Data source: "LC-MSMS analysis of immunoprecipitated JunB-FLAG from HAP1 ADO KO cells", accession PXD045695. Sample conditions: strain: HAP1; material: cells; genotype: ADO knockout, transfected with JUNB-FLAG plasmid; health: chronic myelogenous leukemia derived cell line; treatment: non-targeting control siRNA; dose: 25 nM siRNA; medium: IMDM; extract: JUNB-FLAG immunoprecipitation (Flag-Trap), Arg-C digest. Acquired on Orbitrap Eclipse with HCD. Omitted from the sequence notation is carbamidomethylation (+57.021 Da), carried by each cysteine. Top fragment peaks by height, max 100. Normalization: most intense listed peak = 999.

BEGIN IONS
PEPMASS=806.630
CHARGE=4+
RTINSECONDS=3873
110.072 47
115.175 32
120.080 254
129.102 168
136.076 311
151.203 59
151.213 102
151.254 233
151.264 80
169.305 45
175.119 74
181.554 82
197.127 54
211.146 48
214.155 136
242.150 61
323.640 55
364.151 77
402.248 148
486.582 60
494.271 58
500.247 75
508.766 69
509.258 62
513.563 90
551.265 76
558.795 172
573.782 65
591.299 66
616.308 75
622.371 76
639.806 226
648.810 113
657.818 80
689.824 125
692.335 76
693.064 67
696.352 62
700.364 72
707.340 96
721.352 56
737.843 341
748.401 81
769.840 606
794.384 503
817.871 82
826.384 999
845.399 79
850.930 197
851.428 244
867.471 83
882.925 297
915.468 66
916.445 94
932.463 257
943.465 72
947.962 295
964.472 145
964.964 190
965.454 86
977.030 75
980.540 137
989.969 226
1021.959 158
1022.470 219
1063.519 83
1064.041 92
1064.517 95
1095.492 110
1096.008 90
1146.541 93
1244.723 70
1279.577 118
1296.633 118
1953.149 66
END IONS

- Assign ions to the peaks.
  F immonium 120.080, Y immonium 136.076, y1 175.119, a2 214.155, b2 242.150, TFD internal 364.151, y3 402.248, y8^2 494.271, y4-17 500.247, y12^3 513.563, y13^3 551.265, y9^2 558.795, b10^2 591.299, y10^2 616.308, b11-18^2 639.806, b11^2 648.810, y11^2 689.824, y12-64^2 737.843, y12^2 769.840, y13-64^2 794.384, y13-17^2 817.871, y13^2 826.384, b7-17 845.399, y14-64^2 850.930, y14-64^2 iso1 851.428, y14^2 882.925, b8-18 915.468, b8-17 916.445, y16-64^2 989.969, y16^2 1021.959, y16^2 iso1 1022.470, y17^2 1095.492, b11-17 1279.577

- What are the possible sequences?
  QITKEDFATFDYILCM[Oxidation]DESNLRDLNR
Confidence in the match: 99%